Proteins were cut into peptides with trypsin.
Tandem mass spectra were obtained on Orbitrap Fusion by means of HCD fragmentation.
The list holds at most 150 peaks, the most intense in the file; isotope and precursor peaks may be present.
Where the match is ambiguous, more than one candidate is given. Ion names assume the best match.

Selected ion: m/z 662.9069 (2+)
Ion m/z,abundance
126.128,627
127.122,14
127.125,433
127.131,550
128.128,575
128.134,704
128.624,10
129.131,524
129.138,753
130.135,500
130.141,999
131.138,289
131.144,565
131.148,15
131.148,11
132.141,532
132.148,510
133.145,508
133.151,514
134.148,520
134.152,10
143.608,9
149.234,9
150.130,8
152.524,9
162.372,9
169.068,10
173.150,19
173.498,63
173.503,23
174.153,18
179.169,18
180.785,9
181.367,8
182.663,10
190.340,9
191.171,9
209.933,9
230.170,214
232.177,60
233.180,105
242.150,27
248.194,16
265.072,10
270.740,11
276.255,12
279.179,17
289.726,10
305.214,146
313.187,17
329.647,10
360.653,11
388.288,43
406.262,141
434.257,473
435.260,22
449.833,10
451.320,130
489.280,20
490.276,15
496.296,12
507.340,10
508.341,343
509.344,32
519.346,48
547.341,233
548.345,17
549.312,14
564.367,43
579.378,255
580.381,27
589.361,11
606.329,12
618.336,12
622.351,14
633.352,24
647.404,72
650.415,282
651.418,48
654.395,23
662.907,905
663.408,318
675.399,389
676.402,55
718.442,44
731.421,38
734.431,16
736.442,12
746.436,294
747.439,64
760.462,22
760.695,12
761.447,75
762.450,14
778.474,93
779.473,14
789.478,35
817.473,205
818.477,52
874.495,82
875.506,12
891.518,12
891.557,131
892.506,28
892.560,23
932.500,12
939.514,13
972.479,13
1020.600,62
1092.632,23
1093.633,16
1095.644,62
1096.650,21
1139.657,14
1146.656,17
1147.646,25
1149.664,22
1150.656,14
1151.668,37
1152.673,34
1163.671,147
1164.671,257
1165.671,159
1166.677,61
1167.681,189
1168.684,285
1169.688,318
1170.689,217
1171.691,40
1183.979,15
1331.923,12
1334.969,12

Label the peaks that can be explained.
451.320 -> y1 +K[+304.2071], 508.341 -> y2 +G, 579.378 -> y3 +A, 650.415 -> y4 +A, 778.474 -> y5 +Q, 891.557 -> y6 +L, 434.257 -> b1 +[+304.2071]-E, 547.341 -> b2 +L, 675.399 -> b3 +Q, 746.436 -> b4 +A, 817.473 -> b5 +A, 874.495 -> b6 +G, 761.447 -> y5-NH3, 406.262 -> a1, 519.346 -> a2, 647.404 -> a3, 718.442 -> a4, 789.478 -> a5, 654.395 -> prec-NH3++, 662.907 -> prec++, 242.150 -> internal LQ, 313.187 -> internal LQA, 305.214 -> tag ion, 126.128 -> reporter, 127.122 -> reporter, 127.125 -> reporter, 127.131 -> reporter, 128.128 -> reporter, 128.134 -> reporter, 129.131 -> reporter, 129.138 -> reporter, 130.135 -> reporter, 130.141 -> reporter, 131.138 -> reporter, 131.144 -> reporter, 131.148 -> reporter, 131.148 -> reporter, 132.141 -> reporter, 132.148 -> reporter, 133.145 -> reporter, 133.151 -> reporter, 134.148 -> reporter, 134.152 -> reporter, 435.260 -> b1 M+1, 509.344 -> y2 M+1, 548.345 -> b2 M+1, 580.381 -> y3 M+1, 651.418 -> y4 M+1, 663.408 -> prec++ M+1, 676.402 -> b3 M+1, 747.439 -> b4 M+1, 762.450 -> y5-NH3 M+1, 779.473 -> y5 M+1, 818.477 -> b5 M+1, 875.506 -> b6 M+1, 892.560 -> y6 M+1

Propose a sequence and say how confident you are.
1) [+304.2071]-ELQAAGK[+304.2071] | 99%

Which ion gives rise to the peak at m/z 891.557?
The ion y6 accounts for m/z 891.557: the last 6 residues (LQAAGK), charge 1+.